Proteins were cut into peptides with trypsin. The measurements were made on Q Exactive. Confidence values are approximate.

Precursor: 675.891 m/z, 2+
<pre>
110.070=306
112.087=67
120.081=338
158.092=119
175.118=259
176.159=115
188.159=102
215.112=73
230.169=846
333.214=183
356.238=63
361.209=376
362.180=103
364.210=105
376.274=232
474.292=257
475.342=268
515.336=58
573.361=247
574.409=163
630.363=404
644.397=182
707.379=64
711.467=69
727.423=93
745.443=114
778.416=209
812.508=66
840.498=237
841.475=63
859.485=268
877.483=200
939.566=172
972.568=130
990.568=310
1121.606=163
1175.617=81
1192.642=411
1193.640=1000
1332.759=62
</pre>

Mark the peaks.
175.118: y1 +R
707.379: y6
778.416: y7 +A
877.483: y8 +V
990.568: y9 +L
361.209: b1 +(+229.16)-M
474.292: b2 +L
573.361: b3 +V
644.397: b4 +A
745.443: b5 +T
859.485: b6 +N
972.568: b7 +L
158.092: y1-17
215.112: y2-17
362.180: y3-17
841.475: b6-18
333.214: a1
112.087: imm. R-17
120.081: imm. F
230.169: cleaved tag

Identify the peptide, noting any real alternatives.
(+229.16)-MLVATNLFGR
Probability: 99%

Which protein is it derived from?
RNA helicase (NEMVEDRAFT_v1g236766, A7RYW1), residues 342 to 351.